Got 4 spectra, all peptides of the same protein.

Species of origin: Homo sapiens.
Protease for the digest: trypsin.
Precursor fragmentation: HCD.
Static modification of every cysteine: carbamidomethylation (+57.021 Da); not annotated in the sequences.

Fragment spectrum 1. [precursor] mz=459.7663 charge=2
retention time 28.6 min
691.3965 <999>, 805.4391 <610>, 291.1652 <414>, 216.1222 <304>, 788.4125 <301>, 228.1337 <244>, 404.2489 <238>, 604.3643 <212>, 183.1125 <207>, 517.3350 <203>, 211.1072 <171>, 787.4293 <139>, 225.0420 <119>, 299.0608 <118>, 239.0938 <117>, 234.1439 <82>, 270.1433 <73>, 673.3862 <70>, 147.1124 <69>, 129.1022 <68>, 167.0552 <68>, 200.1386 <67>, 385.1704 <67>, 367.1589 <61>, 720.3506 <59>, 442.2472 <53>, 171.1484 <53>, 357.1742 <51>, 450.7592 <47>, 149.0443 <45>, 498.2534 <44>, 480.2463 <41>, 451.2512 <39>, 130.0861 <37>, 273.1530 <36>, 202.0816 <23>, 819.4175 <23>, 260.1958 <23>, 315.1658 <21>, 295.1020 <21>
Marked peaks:
y1: 147.1124
y2: 234.1439
y3: 291.1652
y4: 404.2489
y5: 517.3350
y6: 604.3643
y7: 691.3965
y8: 805.4391
b2: 228.1337
b3: 315.1658
y1-H2O: 129.1022
y1-NH3: 130.0861
y3-H2O: 273.1530
y7-H2O: 673.3862
y8-H2O: 787.4293
y8-NH3: 788.4125
b2-NH3: 211.1072
b4-NH3: 385.1704
b5-NH3: 498.2534
a2: 200.1386
precursor-H2O 2+: 450.7592
precursor-NH3 2+: 451.2512
internal NS: 202.0816
Sequence: LNSSLIGSK
How sure: almost certain

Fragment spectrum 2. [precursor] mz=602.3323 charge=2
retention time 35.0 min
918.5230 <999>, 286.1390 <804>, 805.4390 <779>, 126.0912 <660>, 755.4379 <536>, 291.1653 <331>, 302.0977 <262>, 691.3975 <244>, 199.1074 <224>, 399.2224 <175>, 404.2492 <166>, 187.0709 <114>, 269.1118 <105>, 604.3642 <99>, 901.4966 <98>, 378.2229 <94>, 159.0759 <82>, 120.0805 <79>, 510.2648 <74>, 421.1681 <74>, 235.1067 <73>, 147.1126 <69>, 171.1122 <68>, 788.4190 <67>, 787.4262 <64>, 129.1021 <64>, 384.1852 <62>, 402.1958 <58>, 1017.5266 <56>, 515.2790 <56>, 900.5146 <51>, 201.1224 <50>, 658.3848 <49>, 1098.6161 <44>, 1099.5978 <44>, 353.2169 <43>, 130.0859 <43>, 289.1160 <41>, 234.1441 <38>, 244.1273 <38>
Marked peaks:
y1: 147.1126
y2: 234.1441
y3: 291.1653
y4: 404.2492
y6: 604.3642
y7: 691.3975
y8: 805.4390
y9: 918.5230
b2: 286.1390
b3: 399.2224
y1-H2O: 129.1021
y1-NH3: 130.0859
y8-H2O: 787.4262
y8-NH3: 788.4190
y9-H2O: 900.5146
y9-NH3: 901.4966
b2-NH3: 269.1118
internal IG: 171.1122
internal SL: 201.1224
internal NSS: 289.1160
internal LNSS: 402.1958
Sequence: (+42.01)-DKLNSSLIGSK
How sure: almost certain

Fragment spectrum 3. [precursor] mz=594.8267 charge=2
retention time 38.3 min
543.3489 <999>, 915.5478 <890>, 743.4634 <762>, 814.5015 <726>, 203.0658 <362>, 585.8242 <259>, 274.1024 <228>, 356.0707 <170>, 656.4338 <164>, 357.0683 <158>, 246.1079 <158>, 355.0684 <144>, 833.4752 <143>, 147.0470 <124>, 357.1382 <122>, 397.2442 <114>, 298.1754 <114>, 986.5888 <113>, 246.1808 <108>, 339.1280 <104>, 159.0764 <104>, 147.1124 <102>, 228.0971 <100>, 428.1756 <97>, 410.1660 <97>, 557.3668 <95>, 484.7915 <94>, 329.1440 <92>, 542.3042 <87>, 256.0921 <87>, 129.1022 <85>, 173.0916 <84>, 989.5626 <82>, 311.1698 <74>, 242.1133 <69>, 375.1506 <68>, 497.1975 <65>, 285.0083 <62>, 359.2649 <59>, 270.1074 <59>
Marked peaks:
y1: 147.1124
y2: 246.1808
y3: 359.2649
y5: 543.3489
y6: 656.4338
y7: 743.4634
y8: 814.5015
y9: 915.5478
y10: 986.5888
b2: 203.0658
b3: 274.1024
b4: 375.1506
y1-H2O: 129.1022
y10-H2O 2+: 484.7915
y11-H2O 2+: 542.3042
b3-H2O: 256.0921
b4-H2O: 357.1382
b5-H2O: 428.1756
a3: 246.1079
precursor-H2O 2+: 585.8242
internal AS: 159.0764
internal AT: 173.0916
internal SIP: 298.1754
internal PSLV: 397.2442
Sequence: SN(+0.98)ATASIPSLVK
How sure: almost certain

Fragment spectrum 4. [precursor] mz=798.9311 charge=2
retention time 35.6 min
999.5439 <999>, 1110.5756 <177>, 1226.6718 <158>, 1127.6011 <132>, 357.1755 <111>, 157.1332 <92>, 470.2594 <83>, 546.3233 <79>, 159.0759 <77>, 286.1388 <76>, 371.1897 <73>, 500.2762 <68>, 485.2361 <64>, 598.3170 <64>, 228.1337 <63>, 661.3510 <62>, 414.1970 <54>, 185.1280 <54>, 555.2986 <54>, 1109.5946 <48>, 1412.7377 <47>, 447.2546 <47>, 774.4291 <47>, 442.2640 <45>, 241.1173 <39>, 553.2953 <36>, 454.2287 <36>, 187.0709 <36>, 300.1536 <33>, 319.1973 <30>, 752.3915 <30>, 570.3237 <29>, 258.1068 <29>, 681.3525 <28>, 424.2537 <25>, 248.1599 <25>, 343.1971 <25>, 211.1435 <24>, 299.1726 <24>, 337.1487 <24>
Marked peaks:
y2: 248.1599
y3: 319.1973
y4: 447.2546
y5: 546.3233
y6: 661.3510
y7: 774.4291
y9: 999.5439
y9 2+: 500.2762
y10: 1127.6011
y11: 1226.6718
y13: 1412.7377
b2: 185.1280
b3: 300.1536
b4: 371.1897
b5: 470.2594
b6: 598.3170
y10-H2O: 1109.5946
y10-NH3: 1110.5756
y10-H2O 2+: 555.2986
a2: 157.1332
a4: 343.1971
a5: 442.2640
a6: 570.3237
internal N(+0.98)A-CO: 159.0759
internal N(+0.98)A: 187.0709
internal VQ: 228.1337
internal N(+0.98)AV: 286.1388
internal AVQ: 299.1726
internal QLD: 357.1755
internal N(+0.98)AVQ: 414.1970
internal PQLD: 454.2287
internal PQLDV: 553.2953
internal PQLDVQ: 681.3525
Sequence: ALN(+0.98)AVQPQLDVQATK
How sure: almost certain

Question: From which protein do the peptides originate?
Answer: Lipoyl amidotransferase LIPT1, mitochondrial (LIPT1, Q9Y234).

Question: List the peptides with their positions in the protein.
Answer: ALNAVQPQLDVQATK (136-150), SNATASIPSLVK (202-213), DKLNSSLIGSK (325-335), LNSSLIGSK (327-335).

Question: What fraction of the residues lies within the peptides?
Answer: The peptides cover 38 of the 373 residues, i.e. 10%.